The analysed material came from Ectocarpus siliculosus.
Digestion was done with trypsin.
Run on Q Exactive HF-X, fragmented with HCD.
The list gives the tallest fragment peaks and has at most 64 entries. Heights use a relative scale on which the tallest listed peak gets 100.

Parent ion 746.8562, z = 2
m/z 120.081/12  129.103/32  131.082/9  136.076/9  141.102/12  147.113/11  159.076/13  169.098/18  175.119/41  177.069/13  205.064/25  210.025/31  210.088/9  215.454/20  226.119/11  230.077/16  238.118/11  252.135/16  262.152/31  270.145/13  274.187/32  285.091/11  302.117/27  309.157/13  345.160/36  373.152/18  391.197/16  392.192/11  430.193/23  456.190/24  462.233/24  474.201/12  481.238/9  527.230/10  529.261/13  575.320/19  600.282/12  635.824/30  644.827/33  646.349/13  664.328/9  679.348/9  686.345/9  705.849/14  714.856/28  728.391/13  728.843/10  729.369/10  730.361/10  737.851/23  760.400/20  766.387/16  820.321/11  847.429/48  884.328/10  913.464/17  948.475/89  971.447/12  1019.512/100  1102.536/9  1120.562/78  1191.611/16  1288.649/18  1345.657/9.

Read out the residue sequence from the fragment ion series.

Given a precursor m/z of 746.8562 and a charge of 2+, the neutral mass equals 1491.698 Da.

In the y series, reading runs from the C-terminus and begins at water plus a proton (19.018):
y1 175.119: +156.101 = R
y2 262.152: +87.033 = S
y3 391.197: +129.045 = E
y4 462.233: +71.036 = A
y5 575.320: +113.087 = L/I
y6 646.349: +71.029 = A
y7 760.400: +114.051 = N
y8 847.429: +87.029 = S
y9 948.475: +101.046 = T
y10 1019.512: +71.037 = A
y11 1120.562: +101.050 = T
y12 1191.611: +71.049 = A
y13 1288.649: +97.038 = P
y14 1345.657: +57.008 = G
Beyond the last y ion, up to the whole peptide (MH+): 147.05 = M(+15.99)

b series (read from the N-terminus; start 1.007, a proton):
b2 205.064: +204.057 = a gap that may be G + M(+15.99) (this step gives no order)
b3 302.117: +97.053 = P
b4 373.152: +71.035 = A
b5 474.201: +101.049 = T
b? 1102.536: +628.335 = a stretch that the mass alone does not identify
MH+ less water exceeds the last b ion by 372.16, corresponding to tentatively W + W

The assignment is M[+15.9949]GPATATSNALAESR, and calculation gives its mass as 1491.699 Da. The ladders do not distinguish L from I.

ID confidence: 0.99
Assignments: 141.102 = int(PA-28); 169.098 = int(PA); 175.119 = y1; 177.069 = a2; 205.064 = b2; 226.119 = int(GPA); 238.118 = b3-64; 252.135 = int(PAT-18); 262.152 = y2; 270.145 = int(PAT); 302.117 = b3; 309.157 = b4-64; 345.160 = a4; 373.152 = b4; 391.197 = y3; 456.190 = b5-18; 462.233 = y4; 474.201 = b5; 481.238 = b6-64; 527.230 = b6-18; 529.261 = int(PATATS); 575.320 = y5; 635.824 = y13-18(2+); 644.827 = y13(2+); 646.349 = y6; 664.328 = y14-18(2+); 714.856 = precursor-64(2+); 737.851 = precursor-18(2+); 760.400 = y7; 847.429 = y8; 948.475 = y9; 1019.512 = y10; 1102.536 = b12; 1120.562 = y11; 1191.611 = y12; 1288.649 = y13; 1345.657 = y14